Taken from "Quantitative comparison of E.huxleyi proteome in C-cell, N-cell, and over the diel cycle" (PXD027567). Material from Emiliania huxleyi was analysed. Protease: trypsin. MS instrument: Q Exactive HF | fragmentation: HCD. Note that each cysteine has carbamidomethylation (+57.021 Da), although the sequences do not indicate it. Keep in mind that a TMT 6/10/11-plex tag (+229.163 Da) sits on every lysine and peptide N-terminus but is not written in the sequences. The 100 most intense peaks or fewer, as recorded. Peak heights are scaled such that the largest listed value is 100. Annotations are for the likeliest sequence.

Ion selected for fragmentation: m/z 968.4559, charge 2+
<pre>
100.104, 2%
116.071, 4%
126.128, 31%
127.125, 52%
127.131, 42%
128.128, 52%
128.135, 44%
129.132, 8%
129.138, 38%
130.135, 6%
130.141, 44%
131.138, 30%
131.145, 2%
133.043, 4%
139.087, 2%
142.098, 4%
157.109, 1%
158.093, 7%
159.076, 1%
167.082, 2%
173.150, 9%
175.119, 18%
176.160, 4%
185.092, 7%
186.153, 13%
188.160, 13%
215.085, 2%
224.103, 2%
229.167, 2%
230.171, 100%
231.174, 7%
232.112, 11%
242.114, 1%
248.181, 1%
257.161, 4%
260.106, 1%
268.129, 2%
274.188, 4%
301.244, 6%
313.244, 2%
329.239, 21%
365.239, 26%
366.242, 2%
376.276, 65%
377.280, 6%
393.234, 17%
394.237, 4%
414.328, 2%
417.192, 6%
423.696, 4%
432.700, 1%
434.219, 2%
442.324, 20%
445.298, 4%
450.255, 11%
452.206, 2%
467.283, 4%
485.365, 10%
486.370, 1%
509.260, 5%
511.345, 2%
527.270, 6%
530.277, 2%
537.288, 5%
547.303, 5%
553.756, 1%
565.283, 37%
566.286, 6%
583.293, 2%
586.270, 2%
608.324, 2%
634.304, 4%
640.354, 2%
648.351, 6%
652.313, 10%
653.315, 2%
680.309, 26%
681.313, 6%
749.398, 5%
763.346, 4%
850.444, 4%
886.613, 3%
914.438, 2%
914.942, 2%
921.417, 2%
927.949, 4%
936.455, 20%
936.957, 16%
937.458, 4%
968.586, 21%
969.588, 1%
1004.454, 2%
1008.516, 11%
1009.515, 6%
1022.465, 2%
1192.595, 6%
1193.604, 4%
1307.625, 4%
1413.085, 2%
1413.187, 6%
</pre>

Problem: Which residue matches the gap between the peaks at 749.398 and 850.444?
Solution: gap=101.046; residue=threonine (T); residue mass=101.048

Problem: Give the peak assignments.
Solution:
175.119  y1 +R
274.188  y2 +V
434.219  y3 +C
547.303  y4 +L
648.351  y5 +T
749.398  y6 +T
850.444  y7 +T
1008.516  y9 +GT
393.234  b1 +Y
450.255  b2 +G
565.283  b3 +D
680.309  b4 +D
157.109  y1-H2O
158.093  y1-NH3
257.161  y2-NH3
417.192  y3-NH3
530.277  y4-NH3
1192.595  y11-CH4SO
1307.625  y12-CH4SO
763.346  b5-CH4SO
921.417  b7-CH4SO
1022.465  b8-CH4SO
365.239  a1
537.288  a3
652.313  a4
936.455  prec-CH4SO^2
133.043  imm. C(cam)
230.171  tag ion
126.128  reporter ion
127.125  reporter ion
127.131  reporter ion
128.128  reporter ion
128.135  reporter ion
129.132  reporter ion
129.138  reporter ion
130.135  reporter ion
130.141  reporter ion
131.138  reporter ion
131.145  reporter ion
231.174  tag ion iso1
366.242  a1 iso1
394.237  b1 iso1
566.286  b3 iso1
653.315  a4 iso1
681.313  b4 iso1
936.957  prec-CH4SO^2 iso1
937.458  prec-CH4SO^2 iso2
1009.515  y9 iso1
1193.604  y11-CH4SO iso1

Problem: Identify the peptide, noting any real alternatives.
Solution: YGDDM(+15.99)TGTTTTLCVR
Match probability: 0.99
Not ruled out: none found

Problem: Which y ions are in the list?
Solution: y1, y2, y3, y4, y5, y6, y7 and y9.

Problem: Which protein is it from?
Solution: ferredoxin--NADP(+) reductase (EMIHUDRAFT_361737, R1FYC1), residues 162 to 176 (other genes whose proteins hold it: 6).

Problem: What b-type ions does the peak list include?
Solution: b1, b2, b3 and b4.